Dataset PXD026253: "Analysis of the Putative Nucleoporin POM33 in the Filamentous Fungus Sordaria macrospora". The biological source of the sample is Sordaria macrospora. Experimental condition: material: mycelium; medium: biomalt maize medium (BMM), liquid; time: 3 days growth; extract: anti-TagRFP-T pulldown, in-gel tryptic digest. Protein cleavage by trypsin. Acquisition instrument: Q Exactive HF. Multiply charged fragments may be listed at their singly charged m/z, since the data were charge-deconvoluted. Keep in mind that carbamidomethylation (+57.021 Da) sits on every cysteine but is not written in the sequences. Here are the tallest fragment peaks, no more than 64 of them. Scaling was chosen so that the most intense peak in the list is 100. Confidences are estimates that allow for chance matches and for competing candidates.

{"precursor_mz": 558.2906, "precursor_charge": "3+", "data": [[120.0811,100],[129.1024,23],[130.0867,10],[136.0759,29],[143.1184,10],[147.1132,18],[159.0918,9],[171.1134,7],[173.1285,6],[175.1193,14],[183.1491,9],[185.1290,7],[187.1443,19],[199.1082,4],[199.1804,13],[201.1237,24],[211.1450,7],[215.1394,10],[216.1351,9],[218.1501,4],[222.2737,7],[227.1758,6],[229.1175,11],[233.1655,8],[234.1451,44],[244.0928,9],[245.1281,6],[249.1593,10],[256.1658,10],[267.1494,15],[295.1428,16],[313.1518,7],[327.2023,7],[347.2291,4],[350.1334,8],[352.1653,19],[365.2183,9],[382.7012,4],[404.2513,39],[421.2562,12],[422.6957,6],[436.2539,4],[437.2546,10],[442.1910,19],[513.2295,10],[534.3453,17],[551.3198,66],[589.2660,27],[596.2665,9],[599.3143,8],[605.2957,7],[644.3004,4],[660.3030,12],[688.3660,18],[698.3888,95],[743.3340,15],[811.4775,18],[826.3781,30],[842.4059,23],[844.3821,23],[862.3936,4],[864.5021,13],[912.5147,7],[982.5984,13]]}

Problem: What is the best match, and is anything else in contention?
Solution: FPTNEATTLFFGISK, secure, 99%

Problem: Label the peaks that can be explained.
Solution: y1 at 147.1132, y2 at 234.1451, y3 at 347.2291, y4 at 404.2513, y5 at 551.3198, y6 at 698.3888, y7 at 811.4775, y8 at 912.5147, b2 at 245.1281, b5 at 589.2660, b6 at 660.3030, b8 at 862.3936, y1-H2O at 129.1024, y1-NH3 at 130.0867, y2-H2O at 216.1351, b7-H2O at 743.3340, b8-H2O at 844.3821, GI-CO internal at 143.1184, GI internal at 171.1134, IS-CO internal at 173.1285, TL-CO internal at 187.1443, PT internal at 199.1082, IS internal at 201.1237, TL internal at 215.1394, NE internal at 244.0928, FF-CO internal at 267.1494, FF internal at 295.1428, PTN internal at 313.1518, FFG internal at 352.1653, PTNE internal at 442.1910, PTNEA internal at 513.2295, imm(F) at 120.0811

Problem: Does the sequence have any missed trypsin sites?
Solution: No missed cleavages.

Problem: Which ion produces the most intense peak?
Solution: The peak at m/z 120.0811 belongs to imm(F), i.e. the immonium ion of phenylalanine.

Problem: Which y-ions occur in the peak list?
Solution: y1, y2, y3, y4, y5, y6, y7 and y8.

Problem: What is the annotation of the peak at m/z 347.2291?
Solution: The ion observed at m/z 347.2291 is y3. It represents the last 3 residues (ISK), charge 1+.